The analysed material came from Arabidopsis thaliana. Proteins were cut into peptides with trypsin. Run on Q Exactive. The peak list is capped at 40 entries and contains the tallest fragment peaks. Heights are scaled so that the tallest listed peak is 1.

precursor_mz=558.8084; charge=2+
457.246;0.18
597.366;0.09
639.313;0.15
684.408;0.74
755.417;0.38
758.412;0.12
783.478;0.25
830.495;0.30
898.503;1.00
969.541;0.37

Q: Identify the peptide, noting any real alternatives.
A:
* FADVSSIHLK [99%]

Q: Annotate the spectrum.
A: 684.408: y6; 783.478: y7; 898.503: y8; 969.541: y9

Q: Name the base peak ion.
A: m/z 898.503, ion y8, the last 8 residues (DVSSIHLK), charge 1+.

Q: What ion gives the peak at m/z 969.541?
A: Assignment for m/z 969.541: y9, i.e. the last 9 residues (ADVSSIHLK), charge 1+.